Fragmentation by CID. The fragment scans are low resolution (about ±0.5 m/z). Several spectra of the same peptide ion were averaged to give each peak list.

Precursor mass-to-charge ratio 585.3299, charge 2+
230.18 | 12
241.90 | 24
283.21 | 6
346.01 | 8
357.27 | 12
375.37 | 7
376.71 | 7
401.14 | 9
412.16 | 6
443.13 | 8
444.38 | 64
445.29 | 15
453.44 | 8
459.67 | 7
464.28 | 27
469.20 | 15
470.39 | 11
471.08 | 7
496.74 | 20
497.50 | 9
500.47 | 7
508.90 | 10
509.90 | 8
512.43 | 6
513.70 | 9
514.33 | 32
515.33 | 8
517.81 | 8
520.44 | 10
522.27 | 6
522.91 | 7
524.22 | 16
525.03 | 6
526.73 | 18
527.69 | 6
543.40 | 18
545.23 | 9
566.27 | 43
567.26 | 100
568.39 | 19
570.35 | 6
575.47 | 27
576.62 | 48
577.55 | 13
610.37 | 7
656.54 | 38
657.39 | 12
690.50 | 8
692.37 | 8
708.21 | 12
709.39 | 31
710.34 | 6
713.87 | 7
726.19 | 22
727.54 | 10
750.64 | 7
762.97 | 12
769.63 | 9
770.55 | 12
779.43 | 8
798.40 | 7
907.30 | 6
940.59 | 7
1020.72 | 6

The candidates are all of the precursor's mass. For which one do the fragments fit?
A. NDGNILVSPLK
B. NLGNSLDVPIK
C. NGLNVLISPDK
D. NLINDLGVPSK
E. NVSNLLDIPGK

A.

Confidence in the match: confident
Labelled peaks:
357.27,y(3)
444.38,y(4)
543.40,y(5)
656.54,y(6)
769.63,y(7)
940.59,y(9)
471.08,y(9)++
230.18,b(2)
401.14,b(4)
514.33,b(5)
610.37,b(6)-NH3
709.39,b(7)-NH3
576.62,parent-H2O++
445.29,y(4) 13C
515.33,b(5) 13C
657.39,y(6) 13C
710.34,b(7)-NH3 13C